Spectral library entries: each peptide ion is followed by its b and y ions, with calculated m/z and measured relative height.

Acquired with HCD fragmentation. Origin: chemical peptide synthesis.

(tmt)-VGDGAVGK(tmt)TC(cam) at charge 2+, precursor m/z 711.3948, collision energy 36
1093.5509,210 [y9] | 1036.5294,30 [y8] | 921.5025,539 [y7] |
864.4811,40 [y6] | 793.4440,110 [y5] | 785.4355,50 [b7] |
728.4140,160 [b6] | 694.3755,270 [y4] | 637.3541,50 [y3] |
629.3456,170 [b5] | 622.3741,270 [b9^2+] | 571.8503,250 [b8^2+] |
558.3085,40 [b4] | 501.2870,999 [b3] | 386.2601,90 [b2] |
329.2386,350 [b1] | 280.0962,10 [y2] | 179.0485,80 [y1]

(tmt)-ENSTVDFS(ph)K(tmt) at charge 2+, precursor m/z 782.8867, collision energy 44
875.4308,819 [b6] | 760.4039,180 [b5] | 661.3354,679 [b4] |
560.2878,569 [b3] | 473.2557,460 [b2] | 376.2757,470 [y1] |
359.2128,999 [b1]

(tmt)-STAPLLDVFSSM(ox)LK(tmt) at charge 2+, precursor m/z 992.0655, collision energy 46
1173.6716,20 [b9] | 1026.6033,60 [b8] | 927.5349,440 [b7] |
812.5079,100 [b6] | 699.4238,320 [b5] | 586.3398,150 [b4] |
489.3598,190 [y2] | 489.2870,949 [b3] | 418.2499,999 [b2] |
376.2757,460 [y1] | 317.2022,649 [b1]

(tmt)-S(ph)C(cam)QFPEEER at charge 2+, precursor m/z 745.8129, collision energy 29
1316.5067,110 [b8] | 1187.4641,190 [b7] | 1094.4572,330 [y8] |
1058.4215,100 [b6] | 934.4265,110 [y7] | 832.3262,669 [b4] |
806.3679,340 [y6] | 685.2578,280 [b3] | 659.2995,909 [y5] |
562.2467,20 [y4] | 557.1992,40 [b2] | 433.2041,400 [y3] |
397.1686,390 [b1] | 304.1616,999 [y2] | 175.1190,749 [y1]

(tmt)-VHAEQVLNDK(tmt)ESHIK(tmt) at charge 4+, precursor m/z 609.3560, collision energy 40
1235.6582,30 [b9] | 904.9990,20 [b12^2+] | 893.5042,80 [b6] |
885.0197,30 [y11^2+] | 861.4830,40 [b11^2+] | 842.4933,50 [y5] |
820.9904,100 [y10^2+] | 794.4358,250 [b5] | 771.4562,310 [y9^2+] |
714.9142,350 [y8^2+] | 713.4507,160 [y4] | 666.3773,539 [b4] |
657.8927,100 [y7^2+] | 626.4187,160 [y3] | 600.3793,320 [y6^2+] |
537.3347,260 [b3] | 514.6399,30 [y9^3+] | 489.3598,490 [y2] |
476.9452,20 [y8^3+] | 466.2975,699 [b2] | 447.2558,120 [b6^2+] |
400.5886,20 [y6^3+] | 397.7216,999 [b5^2+] | 376.2757,709 [y1] |
357.2290,30 [y4^2+] | 333.6923,539 [b4^2+] | 329.2386,360 [b1] |
313.7130,70 [y3^2+] | 269.1710,250 [b3^2+] | 233.6524,539 [b2^2+]

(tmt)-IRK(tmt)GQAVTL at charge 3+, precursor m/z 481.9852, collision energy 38
656.9269,222 [b8^2+] | 606.4031,500 [b7^2+] | 556.8688,999 [b6^2+] |
551.3507,55 [y8^2+] | 521.3503,389 [b5^2+] | 499.3554,111 [b2] |
457.3210,389 [b4^2+] | 343.2543,55 [b1] | 233.1496,833 [y2] |
132.1019,444 [y1]

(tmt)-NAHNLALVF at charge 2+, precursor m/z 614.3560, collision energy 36
963.5573,20 [b7] | 850.4733,80 [b6] | 779.4362,50 [b5] |
666.3521,80 [b4] | 552.3091,110 [b3] | 482.2823,30 [b7^2+] |
425.7403,599 [b6^2+] | 415.2502,50 [b2] | 390.2217,739 [b5^2+] |
333.6797,999 [b4^2+] | 265.1547,20 [y2] | 166.0863,10 [y1]

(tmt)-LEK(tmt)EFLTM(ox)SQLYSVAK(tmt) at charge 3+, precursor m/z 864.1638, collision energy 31
1553.8650,20 [b9] | 1466.8329,20 [b8] | 1372.7344,50 [y10] |
1319.7975,70 [b7] | 1271.6866,40 [y9] | 1124.6512,190 [y8] |
1108.1079,60 [b15^2+] | 1105.6658,60 [b5] | 1072.5894,60 [b14^2+] |
1060.0973,20 [y14^2+] | 1037.6193,110 [y7] | 1023.0551,150 [b13^2+] |
979.5391,310 [b12^2+] | 958.5974,50 [b4] | 909.5607,420 [y6] |
898.0074,639 [b11^2+] | 841.4654,709 [b10^2+] | 829.5547,10 [b3] |
796.4766,999 [y5] | 777.4361,180 [b9^2+] | 733.9201,200 [b8^2+] |
660.4024,310 [b7^2+] | 633.4133,829 [y4] | 609.8785,300 [b6^2+] |
553.3365,160 [b5^2+] | 546.3813,300 [y3] | 479.8023,130 [b4^2+] |
472.2969,60 [b2] | 447.3128,649 [y2] | 415.2810,30 [b3^2+] |
376.2757,410 [y1] | 343.2543,150 [b1]

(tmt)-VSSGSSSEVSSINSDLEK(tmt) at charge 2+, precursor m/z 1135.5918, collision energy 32
1652.7812,180 [b15] | 1450.7223,80 [b13] | 1336.6793,120 [b12] |
1320.7208,200 [y10] | 1223.5953,120 [b11] | 1221.6525,280 [y9] |
1049.5312,480 [b9] | 1047.5884,160 [y7] | 950.4628,410 [b8] |
934.5043,460 [y6] | 821.4202,150 [b7] | 820.4614,230 [y5] |
734.3882,200 [b6] | 733.4293,130 [y4] | 647.3562,110 [b5] |
618.4024,999 [y3] | 560.3242,160 [b4] | 505.3183,290 [y2] |
503.3027,160 [b3] | 416.2707,290 [b2] | 376.2757,869 [y1] |
329.2386,549 [b1]

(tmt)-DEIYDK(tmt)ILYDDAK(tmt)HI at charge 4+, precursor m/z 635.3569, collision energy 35
1090.5730,60 [y7] | 927.5097,60 [y6] | 921.4823,210 [b11^2+] |
865.4141,140 [b5] | 863.9688,250 [b10^2+] | 812.4828,50 [y5] |
757.4223,999 [b13^3+] | 724.9237,240 [b8^2+] | 668.3817,430 [b7^2+] |
626.4187,90 [y3] | 611.8396,440 [b6^2+] | 602.3322,50 [y8^2+] |
597.0135,50 [y11^3+] | 587.3238,350 [b3] | 558.6712,120 [y10^3+] |
474.2397,100 [b2] | 464.2585,70 [y6^2+] | 406.7450,230 [y5^2+] |
349.2315,180 [y4^2+] | 345.1971,50 [b1] | 313.7130,60 [y3^2+] |
269.1608,390 [y2]

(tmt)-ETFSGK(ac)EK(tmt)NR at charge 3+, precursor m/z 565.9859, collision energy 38
1089.6213,80 [y7] | 1050.5305,130 [b7] | 1002.5894,60 [y6] |
921.4879,130 [b6] | 775.4623,60 [y4] | 761.4193,999 [b9^2+] |
751.3824,250 [b5] | 704.3978,400 [b8^2+] | 694.3609,300 [b4] |
669.3724,819 [y9^2+] | 646.4198,110 [y3] | 618.8485,270 [y8^2+] |
607.3289,340 [b3] | 545.3143,280 [y7^2+] | 501.7983,170 [y6^2+] |
460.2605,340 [b2] | 388.2348,90 [y4^2+] | 359.2128,519 [b1] |
323.7135,559 [y3^2+] | 289.1619,130 [y2] | 175.1190,949 [y1]

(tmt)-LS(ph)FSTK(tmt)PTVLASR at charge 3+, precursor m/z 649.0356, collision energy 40
743.4410,909 [y7] | 718.4271,380 [y11^2+] | 646.3882,160 [y6] |
644.8929,240 [y10^2+] | 601.3770,290 [y9^2+] | 550.8531,230 [y8^2+] |
545.3406,150 [y5] | 510.2526,40 [b2] | 446.2722,170 [y4] |
343.2543,829 [b1] | 333.1881,200 [y3] | 262.1510,140 [y2] |
175.1190,999 [y1]